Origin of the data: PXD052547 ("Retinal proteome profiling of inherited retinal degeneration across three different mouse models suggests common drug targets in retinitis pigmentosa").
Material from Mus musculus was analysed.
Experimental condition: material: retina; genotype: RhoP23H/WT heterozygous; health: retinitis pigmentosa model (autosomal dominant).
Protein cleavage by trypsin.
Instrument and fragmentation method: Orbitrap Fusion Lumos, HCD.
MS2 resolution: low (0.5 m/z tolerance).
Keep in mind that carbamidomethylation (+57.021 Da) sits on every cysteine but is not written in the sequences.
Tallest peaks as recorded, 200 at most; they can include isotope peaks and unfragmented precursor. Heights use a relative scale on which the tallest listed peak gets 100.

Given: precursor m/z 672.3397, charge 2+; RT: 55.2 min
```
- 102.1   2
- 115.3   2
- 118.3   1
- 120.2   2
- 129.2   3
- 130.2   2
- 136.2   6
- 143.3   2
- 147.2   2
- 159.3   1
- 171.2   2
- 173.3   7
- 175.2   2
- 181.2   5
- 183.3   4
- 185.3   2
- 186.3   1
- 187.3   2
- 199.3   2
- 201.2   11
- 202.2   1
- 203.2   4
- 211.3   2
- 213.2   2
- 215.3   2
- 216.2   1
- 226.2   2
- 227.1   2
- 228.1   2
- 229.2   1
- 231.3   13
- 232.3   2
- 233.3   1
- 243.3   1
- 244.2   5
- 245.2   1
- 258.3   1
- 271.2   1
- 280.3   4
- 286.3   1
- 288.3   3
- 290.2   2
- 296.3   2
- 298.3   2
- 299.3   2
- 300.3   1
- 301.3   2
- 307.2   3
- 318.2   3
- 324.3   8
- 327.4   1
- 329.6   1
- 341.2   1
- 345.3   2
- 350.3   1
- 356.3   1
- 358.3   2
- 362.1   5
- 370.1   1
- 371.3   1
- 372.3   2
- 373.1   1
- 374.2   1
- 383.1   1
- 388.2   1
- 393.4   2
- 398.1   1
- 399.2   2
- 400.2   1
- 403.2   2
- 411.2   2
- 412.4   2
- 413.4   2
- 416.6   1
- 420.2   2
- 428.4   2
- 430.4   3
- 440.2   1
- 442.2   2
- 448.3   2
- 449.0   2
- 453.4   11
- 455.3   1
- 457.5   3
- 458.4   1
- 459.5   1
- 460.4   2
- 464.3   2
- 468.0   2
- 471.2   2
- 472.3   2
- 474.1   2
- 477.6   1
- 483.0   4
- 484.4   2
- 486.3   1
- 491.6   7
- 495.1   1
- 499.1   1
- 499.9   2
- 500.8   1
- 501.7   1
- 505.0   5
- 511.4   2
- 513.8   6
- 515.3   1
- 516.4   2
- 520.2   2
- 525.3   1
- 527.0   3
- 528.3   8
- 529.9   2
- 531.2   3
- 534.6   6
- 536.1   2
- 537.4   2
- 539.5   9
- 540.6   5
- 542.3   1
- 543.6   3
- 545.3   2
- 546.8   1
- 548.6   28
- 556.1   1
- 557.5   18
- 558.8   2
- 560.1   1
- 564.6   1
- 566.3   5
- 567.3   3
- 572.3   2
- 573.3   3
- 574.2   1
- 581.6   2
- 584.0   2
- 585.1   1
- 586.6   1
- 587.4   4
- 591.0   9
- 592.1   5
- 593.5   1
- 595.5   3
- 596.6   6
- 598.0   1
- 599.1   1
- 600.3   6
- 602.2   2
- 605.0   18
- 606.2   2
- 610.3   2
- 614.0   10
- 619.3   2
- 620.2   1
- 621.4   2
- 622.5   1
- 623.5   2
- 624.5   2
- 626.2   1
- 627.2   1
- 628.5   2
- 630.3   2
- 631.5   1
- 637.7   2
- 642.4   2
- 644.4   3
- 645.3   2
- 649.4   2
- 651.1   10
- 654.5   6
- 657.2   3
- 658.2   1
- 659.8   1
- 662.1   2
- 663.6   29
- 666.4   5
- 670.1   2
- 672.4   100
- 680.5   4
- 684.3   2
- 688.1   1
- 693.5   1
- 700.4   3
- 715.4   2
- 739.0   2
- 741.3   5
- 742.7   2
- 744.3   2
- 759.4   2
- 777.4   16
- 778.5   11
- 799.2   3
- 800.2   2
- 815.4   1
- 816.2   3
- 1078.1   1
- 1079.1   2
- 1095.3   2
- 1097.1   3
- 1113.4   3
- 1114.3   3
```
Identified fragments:
231.3 y_2 +IV
318.2 y_3 +S
528.3 y_5 +PL
657.2 y_6 +E
244.2 b_2 +QD
816.2 b_7
1113.4 b_10 +PLS
557.5 b_10^2
614.0 b_11^2 +I
226.2 b_2-H2O
227.1 b_2-NH3
663.6 prec-H2O^2
658.2 y_6 isotope
1114.3 b_10 isotope
Possible identities:
* QDGEKEEPLSIV [0.99]
Elemental formula: C57H94N14O23; Calculated monoisotopic mass: 1342.6616 Da; Precursor error: +2.4 ppm; From protein: High mobility group nucleosome-binding domain-containing protein 5 (Hmgn5, Q9JL35); Residues: 395-406; Organism: Mus musculus; Neutral mass: 1342.665 Da; Residues the ladder does not order: Q1-D2, G3-E6, P8-L9